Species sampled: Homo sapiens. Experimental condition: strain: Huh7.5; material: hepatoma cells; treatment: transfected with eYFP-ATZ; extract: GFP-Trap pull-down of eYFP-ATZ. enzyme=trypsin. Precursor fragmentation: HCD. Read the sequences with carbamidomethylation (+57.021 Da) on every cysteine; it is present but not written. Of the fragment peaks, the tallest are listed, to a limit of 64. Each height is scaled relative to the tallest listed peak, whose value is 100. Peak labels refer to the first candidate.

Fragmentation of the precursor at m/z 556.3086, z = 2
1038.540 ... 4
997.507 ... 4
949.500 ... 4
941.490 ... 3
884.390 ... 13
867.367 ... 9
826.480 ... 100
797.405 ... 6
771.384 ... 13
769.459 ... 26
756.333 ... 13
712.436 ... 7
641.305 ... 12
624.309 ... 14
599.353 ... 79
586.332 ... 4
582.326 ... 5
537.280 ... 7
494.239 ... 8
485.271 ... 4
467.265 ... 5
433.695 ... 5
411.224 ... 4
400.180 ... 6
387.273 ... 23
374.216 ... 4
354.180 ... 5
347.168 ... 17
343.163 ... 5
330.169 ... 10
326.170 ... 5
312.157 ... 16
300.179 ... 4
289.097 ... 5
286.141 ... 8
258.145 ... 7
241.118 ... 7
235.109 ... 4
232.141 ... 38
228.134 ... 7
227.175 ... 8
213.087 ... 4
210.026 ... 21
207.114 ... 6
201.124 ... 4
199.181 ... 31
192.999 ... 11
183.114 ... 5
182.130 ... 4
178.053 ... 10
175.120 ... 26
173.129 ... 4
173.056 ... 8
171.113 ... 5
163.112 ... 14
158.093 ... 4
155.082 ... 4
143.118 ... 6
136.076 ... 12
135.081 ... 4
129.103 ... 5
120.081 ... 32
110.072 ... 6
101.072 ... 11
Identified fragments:
175.120	y1 +R
387.273	y3 +IV
599.353	y5 +PD
300.179	y5++
712.436	y6 +L
769.459	y7 +G
826.480	y8 +G
173.056	b2 +DG
286.141	b3 +L
343.163	b4 +G
400.180	b5 +G
158.093	y1-NH3
485.271	y4-NH3
582.326	y5-NH3
258.145	a3
143.118	internal GL-CO
171.113	internal GL
213.087	internal PD
228.134	internal GLG
326.170	internal LPD
Candidates, best first:
- DGLGGLPDIVR	0.99
PTMs: none; Precursor mass error: -0.6 ppm; Share of listed intensity explained: 44%; Cleavages seen: 7 of 10; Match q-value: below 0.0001; Taxon: Homo sapiens; Neutral mass: 1110.603 Da